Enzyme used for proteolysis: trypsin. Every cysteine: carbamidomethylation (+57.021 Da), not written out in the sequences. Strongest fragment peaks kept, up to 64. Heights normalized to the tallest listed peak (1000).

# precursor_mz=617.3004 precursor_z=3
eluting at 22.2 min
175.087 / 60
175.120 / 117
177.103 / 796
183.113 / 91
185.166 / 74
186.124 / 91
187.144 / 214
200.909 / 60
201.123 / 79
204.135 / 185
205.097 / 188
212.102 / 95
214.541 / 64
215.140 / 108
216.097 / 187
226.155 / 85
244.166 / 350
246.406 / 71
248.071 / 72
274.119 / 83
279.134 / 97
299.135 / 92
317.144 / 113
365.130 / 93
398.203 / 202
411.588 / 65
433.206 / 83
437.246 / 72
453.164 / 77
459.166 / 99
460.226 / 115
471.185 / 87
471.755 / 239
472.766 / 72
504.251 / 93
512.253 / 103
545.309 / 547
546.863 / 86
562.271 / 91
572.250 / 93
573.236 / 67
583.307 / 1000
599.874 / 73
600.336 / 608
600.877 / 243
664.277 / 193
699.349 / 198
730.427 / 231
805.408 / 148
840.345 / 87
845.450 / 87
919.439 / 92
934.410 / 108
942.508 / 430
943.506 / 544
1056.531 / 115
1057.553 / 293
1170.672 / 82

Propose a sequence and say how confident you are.
1) GFCSQTLNPDGKPGFPK, 0.99

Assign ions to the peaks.
244.166 = y2, 545.309 = y5, 730.427 = y7, 845.450 = y8, 942.508 = y9, 471.755 = y9^2+, 205.097 = b2, 365.130 = b3, 226.155 = y2-H2O, 177.103 = a2, 299.135 = int SQT-H2O, 317.144 = int SQT, 398.203 = int PDGK